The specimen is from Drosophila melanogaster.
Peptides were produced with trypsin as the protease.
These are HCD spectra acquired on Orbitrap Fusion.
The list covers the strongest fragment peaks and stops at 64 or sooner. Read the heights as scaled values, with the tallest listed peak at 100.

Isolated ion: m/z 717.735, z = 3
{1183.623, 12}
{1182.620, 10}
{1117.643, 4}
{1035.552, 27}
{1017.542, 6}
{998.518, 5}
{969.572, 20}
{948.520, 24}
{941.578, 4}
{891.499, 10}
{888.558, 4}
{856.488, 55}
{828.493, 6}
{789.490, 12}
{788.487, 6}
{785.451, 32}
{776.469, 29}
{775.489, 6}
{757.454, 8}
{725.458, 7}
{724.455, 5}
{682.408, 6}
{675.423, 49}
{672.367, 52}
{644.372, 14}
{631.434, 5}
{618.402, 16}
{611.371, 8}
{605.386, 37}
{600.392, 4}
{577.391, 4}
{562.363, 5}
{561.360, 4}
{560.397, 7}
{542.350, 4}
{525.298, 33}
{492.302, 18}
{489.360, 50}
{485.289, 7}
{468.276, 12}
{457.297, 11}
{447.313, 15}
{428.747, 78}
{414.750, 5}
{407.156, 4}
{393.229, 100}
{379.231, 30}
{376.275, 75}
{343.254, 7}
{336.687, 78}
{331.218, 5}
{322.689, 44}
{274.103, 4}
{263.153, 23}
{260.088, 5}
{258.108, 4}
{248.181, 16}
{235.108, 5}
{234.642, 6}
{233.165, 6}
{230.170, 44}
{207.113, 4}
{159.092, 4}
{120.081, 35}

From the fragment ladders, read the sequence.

Precursor (3+) at m/z 717.735: neutral mass 2150.183 Da.

The y series goes from the C-terminus, and its starting value is water plus a proton (19.018):
y1 376.275: +357.257 = K(+229.16)
y2 489.360: +113.085 = L/I
y3 618.402: +129.042 = E
y4 675.423: +57.021 = G
y5 776.469: +101.046 = T
y6 891.499: +115.030 = D
y7 948.520: +57.021 = G
y8 1035.552: +87.032 = S
y9 1182.620: +147.068 = F
Difference between MH+ and the last y ion: 968.57 = an unassigned stretch

b ions read from the N-terminal end; the starting point is a proton (1.007):
b1 331.218: +330.211 = T with the terminal +229.16
b2 468.276: +137.058 = H
b3 525.298: +57.022 = G
b4 672.367: +147.069 = F
b5 785.451: +113.084 = L/I
b6 856.488: +71.037 = A
b7 969.572: +113.084 = L/I

The match is (tmt)-THGFLALFSGDTGEIK(tmt) (calculated mass 2150.178 Da). Caveat: nothing in these steps tells L from I.

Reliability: very strong, 99%
Assignments: b5++ (393.229); b6++ (428.747); b4++ (336.687); y1 (376.275); b6 (856.488); b4 (672.367); y2 (489.360); y4 (675.423); cleaved tag (230.170); immonium F (120.081); b3 (525.298); b5 (785.451); y5 (776.469); y8 (1035.552); y7 (948.520); b3++ (263.153); b7 (969.572); y3 (618.402); a4 (644.372); b2 (468.276); y9 isotope (1183.623); y9 (1182.620); y6 (891.499); a5 (757.454); b7++ (485.289); b2++ (234.642); y8-H2O (1017.542); a6 (828.493); b1 (331.218); int(FS) (235.108); int(SGD) (260.088); a7 (941.578); int(GDT) (274.103); int(FSGD) (407.156); int(FS-CO) (207.113); y3-H2O (600.392)